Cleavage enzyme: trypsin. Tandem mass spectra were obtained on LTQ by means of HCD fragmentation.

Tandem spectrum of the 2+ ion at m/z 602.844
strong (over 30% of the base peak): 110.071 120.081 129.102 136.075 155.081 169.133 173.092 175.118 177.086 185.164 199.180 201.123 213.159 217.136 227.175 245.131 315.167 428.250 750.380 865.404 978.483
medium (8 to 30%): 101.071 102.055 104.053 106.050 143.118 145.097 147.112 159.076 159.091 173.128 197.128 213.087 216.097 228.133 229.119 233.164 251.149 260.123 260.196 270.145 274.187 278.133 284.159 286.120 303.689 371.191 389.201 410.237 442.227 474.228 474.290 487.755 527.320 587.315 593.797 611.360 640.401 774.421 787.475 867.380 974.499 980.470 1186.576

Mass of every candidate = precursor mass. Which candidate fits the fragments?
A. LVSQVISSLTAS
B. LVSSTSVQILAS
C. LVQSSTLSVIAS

Best fit: A

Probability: 99%
Labelled peaks:
  101.071 immonium Q
  106.050 y1+
  159.076 y2-H2O+
  177.086 y2+
  185.164 a2+
  213.159 b2+
  260.123 y3-H2O+
  278.133 y3+
  315.167 VSQ internal
  389.201 SSLT internal
  410.237 b4-H2O+
  428.250 b4+
  527.320 b5+
  640.401 b6+